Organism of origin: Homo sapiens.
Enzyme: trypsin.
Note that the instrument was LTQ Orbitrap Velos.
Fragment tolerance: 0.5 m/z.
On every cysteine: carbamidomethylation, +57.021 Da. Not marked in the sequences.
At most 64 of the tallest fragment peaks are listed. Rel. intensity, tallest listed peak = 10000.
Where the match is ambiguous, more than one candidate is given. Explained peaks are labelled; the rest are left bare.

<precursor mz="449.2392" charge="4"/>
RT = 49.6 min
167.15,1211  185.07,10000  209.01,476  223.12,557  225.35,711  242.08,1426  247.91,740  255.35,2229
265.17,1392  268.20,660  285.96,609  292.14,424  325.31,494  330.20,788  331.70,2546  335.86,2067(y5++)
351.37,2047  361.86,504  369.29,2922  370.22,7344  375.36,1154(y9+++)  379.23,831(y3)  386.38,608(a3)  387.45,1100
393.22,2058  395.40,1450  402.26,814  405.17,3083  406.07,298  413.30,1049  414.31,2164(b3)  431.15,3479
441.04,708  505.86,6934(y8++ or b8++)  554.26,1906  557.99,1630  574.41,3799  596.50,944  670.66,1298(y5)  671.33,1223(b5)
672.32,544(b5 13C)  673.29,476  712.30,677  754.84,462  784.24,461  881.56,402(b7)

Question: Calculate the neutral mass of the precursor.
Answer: Taking the proton mass 1.00728 off the m/z and then multiplying by 4 gives 1792.928 Da.

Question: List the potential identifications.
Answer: LYHKELPENYKTMK
Match confidence: secure, 99%
Next best: none close

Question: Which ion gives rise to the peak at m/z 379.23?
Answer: The identity of the m/z 379.23 peak is y3: the last 3 residues (TMK), charge 1+.

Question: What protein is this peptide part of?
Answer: Nucleoside diphosphate-linked moiety X motif 6 (NUDT6, P53370), residues 300 to 313.